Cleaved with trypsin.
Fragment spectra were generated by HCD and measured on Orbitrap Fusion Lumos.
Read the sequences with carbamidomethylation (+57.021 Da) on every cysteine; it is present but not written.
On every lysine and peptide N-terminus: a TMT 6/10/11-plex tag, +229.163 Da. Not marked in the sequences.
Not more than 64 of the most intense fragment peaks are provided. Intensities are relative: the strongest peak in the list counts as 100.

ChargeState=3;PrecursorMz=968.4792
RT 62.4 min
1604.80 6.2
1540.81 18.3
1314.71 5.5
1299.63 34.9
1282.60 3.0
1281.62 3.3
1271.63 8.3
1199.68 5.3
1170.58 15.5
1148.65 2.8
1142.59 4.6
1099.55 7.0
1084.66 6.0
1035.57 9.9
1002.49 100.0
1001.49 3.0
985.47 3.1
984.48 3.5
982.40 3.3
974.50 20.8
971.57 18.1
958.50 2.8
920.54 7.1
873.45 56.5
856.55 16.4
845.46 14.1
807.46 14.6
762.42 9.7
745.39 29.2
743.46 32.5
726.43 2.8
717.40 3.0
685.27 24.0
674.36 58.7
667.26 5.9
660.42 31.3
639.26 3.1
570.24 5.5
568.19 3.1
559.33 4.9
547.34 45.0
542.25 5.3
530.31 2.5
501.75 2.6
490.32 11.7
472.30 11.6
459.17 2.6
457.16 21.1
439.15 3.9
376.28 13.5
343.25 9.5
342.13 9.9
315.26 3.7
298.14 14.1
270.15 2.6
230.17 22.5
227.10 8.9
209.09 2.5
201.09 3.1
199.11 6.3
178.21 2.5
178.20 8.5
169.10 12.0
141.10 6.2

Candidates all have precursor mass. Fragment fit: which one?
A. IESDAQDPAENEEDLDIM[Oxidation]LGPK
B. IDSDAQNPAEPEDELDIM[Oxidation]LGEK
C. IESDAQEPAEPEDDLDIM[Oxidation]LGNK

Choose C, IESDAQEPAEPEDDLDIM[Oxidation]LGNK. b and y ions matched in the spectrum: 7 for A, 2 for B and 19 for C.

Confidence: 99%
Fragment matches: 141.10 [internal-PA-CO]; 169.10 [internal-PA]; 199.11 [internal-EP-CO]; 201.09 [internal-AE]; 209.09 [internal-EP-H2O]; 227.10 [internal-EP]; 230.17 [cleaved tag]; 298.14 [internal-EPA]; 315.26 [a(1)+]; 342.13 [internal-PED]; 343.25 [b(1)+]; 376.28 [y(1)+]; 457.16 [internal-PEDD]; 459.17 [internal-DDLD]; 472.30 [b(2)+]; 490.32 [y(2)+]; 530.31 [y(3)-NH3+]; 547.34 [y(3)+]; 559.33 [b(3)+]; 570.24 [internal-PEDDL]; 639.26 [internal-PAEPED]; 660.42 [y(4)+]; 674.36 [b(4)+]; 685.27 [internal-PEDDLD]; 717.40 [a(5)+]; 743.46 [y(5)-CH4SO+]; 745.39 [b(5)+]; 807.46 [y(5)+]; 845.46 [a(6)+]; 856.55 [y(6)-CH4SO+]; 873.45 [b(6)+]; 920.54 [y(6)+]; 971.57 [y(7)-CH4SO+]; 974.50 [a(7)+]; 984.48 [b(7)-H2O+]; 985.47 [b(7)-NH3+]; 1002.49 [b(7)+]; 1035.57 [y(7)+]; 1084.66 [y(8)-CH4SO+]; 1099.55 [b(8)+]; 1142.59 [a(9)+]; 1148.65 [y(8)+]; 1170.58 [b(9)+]; 1199.68 [y(9)-CH4SO+]; 1271.63 [a(10)+]; 1281.62 [b(10)-H2O+]; 1282.60 [b(10)-NH3+]; 1299.63 [b(10)+]; 1314.71 [y(10)-CH4SO+]; 1540.81 [y(12)-CH4SO+]; 1604.80 [y(12)+]